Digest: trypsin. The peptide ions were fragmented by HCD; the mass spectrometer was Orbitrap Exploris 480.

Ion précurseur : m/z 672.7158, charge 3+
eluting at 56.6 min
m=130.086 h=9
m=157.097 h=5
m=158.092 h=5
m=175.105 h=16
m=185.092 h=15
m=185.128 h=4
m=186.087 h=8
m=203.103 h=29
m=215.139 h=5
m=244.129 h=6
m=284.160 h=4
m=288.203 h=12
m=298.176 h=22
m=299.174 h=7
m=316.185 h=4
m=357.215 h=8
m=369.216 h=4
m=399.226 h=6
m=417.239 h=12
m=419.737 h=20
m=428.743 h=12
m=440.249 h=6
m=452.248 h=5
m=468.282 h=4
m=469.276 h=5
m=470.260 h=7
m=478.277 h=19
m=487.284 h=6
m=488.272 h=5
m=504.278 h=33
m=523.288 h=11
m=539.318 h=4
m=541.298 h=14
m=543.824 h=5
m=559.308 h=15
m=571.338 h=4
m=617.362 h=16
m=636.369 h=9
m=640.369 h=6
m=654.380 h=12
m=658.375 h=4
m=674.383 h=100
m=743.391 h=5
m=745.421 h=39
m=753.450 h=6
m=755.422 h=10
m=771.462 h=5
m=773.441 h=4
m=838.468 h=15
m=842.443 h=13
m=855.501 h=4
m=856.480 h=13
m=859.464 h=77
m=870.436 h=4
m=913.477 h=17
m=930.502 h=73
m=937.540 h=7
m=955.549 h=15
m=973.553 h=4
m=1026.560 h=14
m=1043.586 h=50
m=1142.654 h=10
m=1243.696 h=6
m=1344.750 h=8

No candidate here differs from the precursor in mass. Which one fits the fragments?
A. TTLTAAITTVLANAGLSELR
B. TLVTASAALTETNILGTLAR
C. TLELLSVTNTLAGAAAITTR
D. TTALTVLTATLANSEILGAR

Choice A (TTLTAAITTVLANAGLSELR).

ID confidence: high
Ions assigned:
158.092,y1-17
175.105,a2
185.092,b2-18
185.128,internal AI
186.087,internal AN
203.103,b2
215.139,internal TL
244.129,y4-17^2
288.203,y2
298.176,b3-18
299.174,internal LAN
316.185,b3
357.215,internal LTAA
399.226,b4-18
417.239,b4
470.260,b5-18
488.272,b5
504.278,y4
541.298,b6-18
559.308,b6
617.362,y5
654.380,b7-18
674.383,y6
745.421,y7
773.441,b8
842.443,y8-17
856.480,b9-18
859.464,y8
913.477,y9-17
930.502,y9
955.549,b10-18
973.553,b10
1026.560,y10-17
1043.586,y10
1142.654,y11
1243.696,y12
1344.750,y13